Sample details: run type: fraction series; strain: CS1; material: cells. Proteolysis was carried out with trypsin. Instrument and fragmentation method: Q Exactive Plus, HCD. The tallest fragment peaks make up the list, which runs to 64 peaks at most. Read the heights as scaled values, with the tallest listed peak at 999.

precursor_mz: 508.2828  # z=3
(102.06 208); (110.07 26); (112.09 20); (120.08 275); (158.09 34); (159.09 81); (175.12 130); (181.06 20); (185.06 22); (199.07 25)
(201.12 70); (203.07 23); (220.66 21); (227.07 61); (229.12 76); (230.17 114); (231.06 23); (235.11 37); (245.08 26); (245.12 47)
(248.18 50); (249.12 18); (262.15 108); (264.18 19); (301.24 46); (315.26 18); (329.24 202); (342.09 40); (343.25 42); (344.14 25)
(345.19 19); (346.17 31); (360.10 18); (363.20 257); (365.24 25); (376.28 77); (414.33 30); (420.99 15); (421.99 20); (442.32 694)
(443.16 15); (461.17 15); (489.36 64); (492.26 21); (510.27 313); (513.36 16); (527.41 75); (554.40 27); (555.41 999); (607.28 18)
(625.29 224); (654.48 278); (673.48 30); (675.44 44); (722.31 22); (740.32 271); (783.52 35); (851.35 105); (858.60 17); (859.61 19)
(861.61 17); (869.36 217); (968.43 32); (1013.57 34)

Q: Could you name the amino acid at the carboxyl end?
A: R = arginine.

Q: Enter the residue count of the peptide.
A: 11 amino acid residues.

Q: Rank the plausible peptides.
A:
#1 (tmt)-VLIVEDDFTSR - firm

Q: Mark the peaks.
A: 102.06: imm(E) | 112.09: imm(R-17) | 120.08: imm(F) | 158.09: y1-17 | 175.12: y1 | 201.12: int VE-28 | 203.07: int DD-28 | 227.07: int ED-18 | 229.12: int VE | 230.17: tag ion | 231.06: int DD | 245.08: int ED | 245.12: y2-17 | 249.12: int FT | 262.15: y2 | 301.24: a1 | 329.24: b1 | 342.09: int EDD-18 | 344.14: int VED | 345.19: y3-18 | 346.17: y3-17 | 360.10: int EDD | 363.20: y3 | 414.33: a2 | 442.32: b2 | 492.26: y4-18 | 510.27: y4 | 527.41: a3 | 555.41: b3 | 607.28: y5-18 | 625.29: y5 | 654.48: b4 | 722.31: y6-18 | 740.32: y6 | 783.52: b5 | 851.35: y7-18 | 869.36: y7 | 968.43: y8 | 1013.57: b7

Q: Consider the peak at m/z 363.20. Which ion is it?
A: The peak at m/z 363.20 is the ion y3, which here means the last 3 residues (TSR), charge 1+.